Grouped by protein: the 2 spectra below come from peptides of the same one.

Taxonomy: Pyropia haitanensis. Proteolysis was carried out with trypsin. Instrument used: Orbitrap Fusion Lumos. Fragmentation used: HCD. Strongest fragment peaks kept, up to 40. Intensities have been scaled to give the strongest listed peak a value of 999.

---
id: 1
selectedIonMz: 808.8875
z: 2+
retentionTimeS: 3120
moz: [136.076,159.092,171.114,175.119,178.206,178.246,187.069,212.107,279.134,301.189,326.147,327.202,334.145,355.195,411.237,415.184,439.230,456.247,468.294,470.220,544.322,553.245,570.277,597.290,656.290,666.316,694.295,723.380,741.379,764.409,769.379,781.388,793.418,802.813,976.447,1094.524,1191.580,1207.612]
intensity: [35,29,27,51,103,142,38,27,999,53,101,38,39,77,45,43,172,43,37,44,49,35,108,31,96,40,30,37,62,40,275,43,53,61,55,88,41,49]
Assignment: IGEDPSGIPNNLMPY
Confidence: 0.99
Next best: none close
Fragment ions: y2 at 279.13 | b2 at 171.11 | b4 at 415.18 | b7 at 656.29 | b8 at 769.38 | b11 at 1094.52 | b12 at 1207.61 | a8 at 741.38 | internal PNN at 326.15 | internal IPNN at 439.23 | internal PNNLM at 570.28 | immonium Y at 136.08

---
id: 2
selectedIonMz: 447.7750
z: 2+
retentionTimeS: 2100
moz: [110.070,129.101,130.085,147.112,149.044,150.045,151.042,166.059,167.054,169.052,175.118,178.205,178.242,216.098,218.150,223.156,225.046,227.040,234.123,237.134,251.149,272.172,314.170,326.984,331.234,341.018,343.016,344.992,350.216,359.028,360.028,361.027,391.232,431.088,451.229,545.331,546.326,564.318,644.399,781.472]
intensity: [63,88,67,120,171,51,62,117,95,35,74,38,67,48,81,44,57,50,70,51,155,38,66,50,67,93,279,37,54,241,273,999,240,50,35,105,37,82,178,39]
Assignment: IHVVDLAK
Confidence: 0.99
Next best: none close
Fragment ions: y1 at 147.11 | y2 at 218.15 | y3 at 331.23 | y5 at 545.33 | y6 at 644.40 | y7 at 781.47 | y7^2+ at 391.23 | b2 at 251.15 | b3 at 350.22 | b5 at 564.32 | y1-H2O at 129.10 | y1-NH3 at 130.09 | a2 at 223.16 | internal VVD at 314.17 | internal HVVD at 451.23 | immonium H at 110.07

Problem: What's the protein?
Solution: Uncharacterized protein (I4F81_002140, A0ACC3BNJ6, Pyropia yezoensis).

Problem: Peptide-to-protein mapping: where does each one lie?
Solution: IGEDPSGIPNNLMPY (195-209), IHVVDLAK (240-247).

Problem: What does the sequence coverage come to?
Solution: 7%, that is 23 of 346 residues.